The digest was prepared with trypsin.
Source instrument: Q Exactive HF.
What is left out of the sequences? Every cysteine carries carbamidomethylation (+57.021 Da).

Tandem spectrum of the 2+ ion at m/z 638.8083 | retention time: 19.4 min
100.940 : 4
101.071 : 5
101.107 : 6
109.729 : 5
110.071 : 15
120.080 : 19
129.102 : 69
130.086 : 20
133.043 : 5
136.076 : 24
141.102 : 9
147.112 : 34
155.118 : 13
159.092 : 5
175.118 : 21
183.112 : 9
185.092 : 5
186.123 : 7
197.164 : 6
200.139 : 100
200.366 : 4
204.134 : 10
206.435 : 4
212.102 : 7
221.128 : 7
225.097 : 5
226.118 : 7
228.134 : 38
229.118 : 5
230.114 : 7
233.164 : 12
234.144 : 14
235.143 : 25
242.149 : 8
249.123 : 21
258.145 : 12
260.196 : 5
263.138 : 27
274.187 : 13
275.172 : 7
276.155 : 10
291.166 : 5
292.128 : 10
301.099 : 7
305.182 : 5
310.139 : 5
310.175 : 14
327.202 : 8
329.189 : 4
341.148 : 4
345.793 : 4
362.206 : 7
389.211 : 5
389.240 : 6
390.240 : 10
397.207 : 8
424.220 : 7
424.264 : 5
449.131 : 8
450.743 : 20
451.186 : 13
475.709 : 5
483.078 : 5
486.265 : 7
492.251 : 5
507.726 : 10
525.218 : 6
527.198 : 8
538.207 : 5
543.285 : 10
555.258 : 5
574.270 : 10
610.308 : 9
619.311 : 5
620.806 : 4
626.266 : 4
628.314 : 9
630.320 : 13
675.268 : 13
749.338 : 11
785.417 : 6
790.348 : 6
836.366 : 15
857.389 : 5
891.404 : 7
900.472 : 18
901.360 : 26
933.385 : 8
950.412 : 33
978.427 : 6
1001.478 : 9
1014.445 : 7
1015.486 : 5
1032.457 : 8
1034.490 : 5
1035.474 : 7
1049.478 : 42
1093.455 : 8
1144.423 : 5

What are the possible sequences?
1. NIVNSGHMNYK - 99%

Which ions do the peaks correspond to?
- immonium K, 101.107
- immonium H, 110.071
- y(1)-H2O, 129.102
- y(1)-NH3, 130.086
- immonium Y, 136.076
- y(1), 147.112
- a(2), 200.139
- b(2), 228.134
- y(2), 310.175
- b(3), 327.202
- y(3), 424.220
- y(8)^2, 475.709
- y(4), 555.258
- y(6), 749.338
- y(7), 836.366
- y(8)-NH3, 933.385
- y(8), 950.412
- y(9)-NH3, 1032.457
- y(9), 1049.478

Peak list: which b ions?
b2 and b3.

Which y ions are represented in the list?
y1, y2, y3, y4, y6, y7, y8 and y9.